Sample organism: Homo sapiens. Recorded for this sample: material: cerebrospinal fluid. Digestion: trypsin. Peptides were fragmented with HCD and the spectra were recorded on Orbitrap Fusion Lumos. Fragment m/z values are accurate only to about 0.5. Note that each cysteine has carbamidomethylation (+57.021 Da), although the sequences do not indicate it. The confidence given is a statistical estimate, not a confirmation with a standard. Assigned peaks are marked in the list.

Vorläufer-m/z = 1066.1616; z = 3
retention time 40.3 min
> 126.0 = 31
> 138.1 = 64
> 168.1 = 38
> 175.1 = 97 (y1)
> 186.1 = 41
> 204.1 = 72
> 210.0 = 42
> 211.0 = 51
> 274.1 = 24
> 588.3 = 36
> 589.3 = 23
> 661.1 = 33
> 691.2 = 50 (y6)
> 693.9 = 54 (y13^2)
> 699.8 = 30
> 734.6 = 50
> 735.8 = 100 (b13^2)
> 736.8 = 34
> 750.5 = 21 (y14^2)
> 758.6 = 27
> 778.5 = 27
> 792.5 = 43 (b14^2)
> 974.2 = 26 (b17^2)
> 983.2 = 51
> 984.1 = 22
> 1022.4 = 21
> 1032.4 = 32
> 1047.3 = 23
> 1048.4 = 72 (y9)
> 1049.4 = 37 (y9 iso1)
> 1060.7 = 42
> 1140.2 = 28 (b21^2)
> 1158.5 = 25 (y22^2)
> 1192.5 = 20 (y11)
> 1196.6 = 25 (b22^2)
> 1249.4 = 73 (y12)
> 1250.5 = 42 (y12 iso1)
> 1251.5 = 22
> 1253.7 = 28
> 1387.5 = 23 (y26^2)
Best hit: RHQEAQ(+0.98)EACSSQGLILHGSGMLLPCGSDR via the M+1 peak
Chance of being right: 0.70
Runners-up: RHQEAQEACSSQ(+0.98)GLILHGSGMLLPCGSDR via the M+1 peak 0.20
Taxon: Homo sapiens